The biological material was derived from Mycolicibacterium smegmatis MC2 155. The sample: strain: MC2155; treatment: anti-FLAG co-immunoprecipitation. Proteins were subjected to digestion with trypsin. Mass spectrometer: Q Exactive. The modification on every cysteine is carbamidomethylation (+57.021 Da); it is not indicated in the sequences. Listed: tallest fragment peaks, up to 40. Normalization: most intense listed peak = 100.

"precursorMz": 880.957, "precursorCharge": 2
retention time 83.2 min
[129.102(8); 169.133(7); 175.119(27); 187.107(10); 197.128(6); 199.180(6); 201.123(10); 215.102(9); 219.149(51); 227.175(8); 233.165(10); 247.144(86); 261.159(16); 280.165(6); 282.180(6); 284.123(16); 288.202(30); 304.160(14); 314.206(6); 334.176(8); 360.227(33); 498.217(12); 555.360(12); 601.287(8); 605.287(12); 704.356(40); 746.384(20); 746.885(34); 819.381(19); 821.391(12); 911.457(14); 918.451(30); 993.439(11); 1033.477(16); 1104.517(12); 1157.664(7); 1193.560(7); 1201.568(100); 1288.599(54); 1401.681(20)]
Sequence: VFLLSPADVDVTAEER
Estimated confidence: very strong, 99%
Modified residues: none
Cleavages seen: 12 of 15
Stretches of unproven order: V1-F2, T12-E14
Fragment annotation: 1201.568 y11; 247.144 b2; 1288.599 y12; 219.149 a2; 704.356 y6; 360.227 b3; 918.451 y8; 175.119 y1; 1401.681 y13; 819.381 y7; 261.159 int FL; 1033.477 y9; 284.123 int PAD; 304.160 y2; 1104.517 y10; 498.217 int PADVD; 605.287 y5; 187.107 int DV-CO; 233.165 int FL-CO; 201.123 int LS; 215.102 int DV; 227.175 int LL; 601.287 y11^2; 199.180 int LL-CO; 314.206 int LLS